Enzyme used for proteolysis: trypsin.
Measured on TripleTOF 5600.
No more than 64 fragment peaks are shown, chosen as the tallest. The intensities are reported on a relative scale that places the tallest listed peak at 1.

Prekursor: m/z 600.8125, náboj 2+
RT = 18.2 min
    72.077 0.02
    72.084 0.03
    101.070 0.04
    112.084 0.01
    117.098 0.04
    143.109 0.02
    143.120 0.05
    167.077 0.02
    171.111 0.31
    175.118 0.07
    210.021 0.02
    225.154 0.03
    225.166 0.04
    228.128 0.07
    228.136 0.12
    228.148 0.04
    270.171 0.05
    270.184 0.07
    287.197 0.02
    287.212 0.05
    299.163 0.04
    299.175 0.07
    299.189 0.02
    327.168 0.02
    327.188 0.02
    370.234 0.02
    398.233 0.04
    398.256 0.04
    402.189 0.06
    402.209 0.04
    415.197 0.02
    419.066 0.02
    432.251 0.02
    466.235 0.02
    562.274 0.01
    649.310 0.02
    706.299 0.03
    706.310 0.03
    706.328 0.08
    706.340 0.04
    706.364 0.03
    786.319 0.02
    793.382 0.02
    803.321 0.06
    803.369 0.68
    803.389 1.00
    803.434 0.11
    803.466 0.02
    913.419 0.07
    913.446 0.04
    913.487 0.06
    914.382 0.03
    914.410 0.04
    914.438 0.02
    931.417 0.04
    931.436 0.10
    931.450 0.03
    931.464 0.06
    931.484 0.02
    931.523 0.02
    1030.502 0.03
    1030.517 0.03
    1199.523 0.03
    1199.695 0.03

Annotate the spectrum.
y1 175.118 | y4 432.251 | y6 649.310 | y7 706.328 | y8 803.389 | y8^2 402.189 | y9 931.436 | y10 1030.517 | b2 171.111 | b3 270.184 | b4 398.233 | b10 913.419 | y9-NH3 914.410 | a2 143.120 | Imm-Q 101.070

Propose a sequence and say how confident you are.
VAVQPGGC(cam)SGLR (confidence 99%)

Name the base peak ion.
That peak, m/z 803.389, is y8: the last 8 residues (PGGCSGLR), charge 1+.